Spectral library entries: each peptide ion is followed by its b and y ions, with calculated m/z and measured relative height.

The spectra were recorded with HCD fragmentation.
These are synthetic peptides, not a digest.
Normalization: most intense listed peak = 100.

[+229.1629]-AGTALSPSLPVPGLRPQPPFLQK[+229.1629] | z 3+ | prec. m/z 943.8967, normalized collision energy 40
120.081 4 imm(F)
301.207 34 b1
358.229 22 b2
376.276 44 y1
431.273 26 y5^2
459.276 56 b3
479.800 15 y6^2
504.334 21 y2
530.314 100 b4
617.418 17 y3
643.398 85 b5
726.948 3 y10^2
730.430 79 b6
764.487 7 y4
803.985 20 y12^2
823.993 7 b15^2
827.482 2 b7
853.519 2 y13^2
861.540 20 y5
902.046 28 y14^2
914.514 39 b8
958.592 93 y6
1002.104 3 y16^2
1027.599 32 b9
1050.630 34 y17^2
1086.651 4 y7
1094.146 15 y18^2
1107.136 3 b20^2
1150.688 9 y19^2
1163.678 3 b21^2
1183.704 24 y8
1186.207 5 y20^2
1223.720 13 b11
1236.731 5 y21^2
1265.241 4 y22^2
1377.794 2 b13
1606.963 18 y12
1646.979 8 b15
1803.084 13 y14

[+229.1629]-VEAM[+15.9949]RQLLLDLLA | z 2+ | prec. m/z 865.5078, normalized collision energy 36
203.139 18 y2
329.239 27 b1
458.281 24 b2
480.760 3 b6^2
529.318 9 b3
537.302 9 b7^2
593.844 12 b8^2
650.386 9 b9^2
707.900 100 b10^2
764.442 27 b11^2
820.984 15 b12^2
1054.662 6 y9
1414.793 3 b10

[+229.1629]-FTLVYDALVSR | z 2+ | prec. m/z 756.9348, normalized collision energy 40
175.119 35 y1
262.151 8 y2
361.219 8 y3
377.239 34 b1
474.303 5 y4
478.286 32 b2
545.341 100 y5
591.370 44 b3
660.367 9 y6
690.439 42 b4
823.431 11 y7
853.502 7 b5
922.499 14 y8
968.529 43 b6
1035.583 10 y9
1039.566 28 b7
1136.631 16 y10
1152.650 5 b8

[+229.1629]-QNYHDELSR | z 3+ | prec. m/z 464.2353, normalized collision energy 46
175.119 46 y1
262.151 11 y2
358.229 95 b1
375.235 17 y3
378.685 1 y6^2
386.701 2 b4^2
444.214 5 b5^2
472.272 100 b2
504.278 26 y4
619.305 27 y5
635.335 17 b3
756.363 6 y6

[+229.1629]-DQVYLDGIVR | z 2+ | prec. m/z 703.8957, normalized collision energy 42
175.119 54 y1
274.187 6 y2
345.197 38 b1
387.271 2 y3
444.293 100 y4
473.256 39 b2
559.320 4 y5
572.324 33 b3
672.404 3 y6
735.387 21 b4
835.467 5 y7
848.472 4 b5
934.536 3 y8
963.498 11 b6
1020.520 11 b7
1062.594 7 y9
1133.604 1 b8

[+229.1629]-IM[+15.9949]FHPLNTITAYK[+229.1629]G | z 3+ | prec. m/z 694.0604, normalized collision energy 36
343.254 11 b1
387.712 51 b4^2
433.297 30 y2
436.239 16 b5^2
490.290 14 b2
492.781 23 b6^2
549.802 30 b7^2
596.361 45 y3
600.326 13 b8^2
637.358 25 b3
667.398 51 y4
768.445 100 y5
774.417 61 b4
871.470 2 b5
881.529 25 y6
982.577 15 y7
984.554 3 b6
1096.620 22 y8
1098.597 2 b7
1209.704 4 y9
1306.757 3 y10

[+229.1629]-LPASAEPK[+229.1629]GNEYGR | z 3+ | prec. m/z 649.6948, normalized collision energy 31
175.119 27 y1
343.254 52 b1
395.204 10 y3
511.344 2 b3
575.314 48 y8^2
598.376 3 b4
626.887 5 b8^2
639.836 3 y9^2
669.413 4 b5
675.354 4 y10^2
695.311 2 y6
712.419 2 b10^2
718.870 4 y11^2
754.389 2 y12^2
776.940 14 b11^2
798.456 16 b6
802.915 100 y13^2
858.472 10 b12^2
886.983 12 b13^2
895.509 57 b7
1149.621 3 y8

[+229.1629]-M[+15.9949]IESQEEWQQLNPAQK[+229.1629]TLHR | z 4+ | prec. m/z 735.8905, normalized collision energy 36
175.119 30 y1
312.178 10 y2
377.206 13 b1
393.910 4 y8^3
425.262 4 y3
442.287 4 y5^2
490.290 25 b2
506.317 10 y6^2
512.305 1 y11^3
526.310 7 y4
541.835 6 y7^2
590.362 100 y8^2
619.332 49 b3
647.383 71 y9^2
703.925 67 y10^2
706.364 20 b4
767.954 65 y11^2
831.984 45 y12^2
834.423 31 b5
883.568 4 y5
925.023 27 y13^2
963.465 28 b6
989.545 10 y14^2
1011.626 4 y6
1054.066 5 y15^2
1082.663 3 y7
1092.508 66 b7
1179.716 18 y8
1278.587 8 b8
1293.759 7 y9
1406.646 1 b9
1406.843 2 y10
1534.901 1 y11

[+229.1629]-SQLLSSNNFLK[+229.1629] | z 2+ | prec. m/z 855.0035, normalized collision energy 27
317.202 32 b1
376.276 100 y1
445.261 46 b2
489.360 31 y2
558.345 62 b3
636.428 14 y3
671.429 82 b4
750.471 13 y4
758.461 29 b5
845.493 27 b6
864.514 22 y5
951.546 22 y6
959.536 6 b7
1038.578 59 y7
1073.579 13 b8
1151.662 35 y8
1220.647 18 b9
1264.746 17 y9
1333.731 28 b10
1392.805 10 y10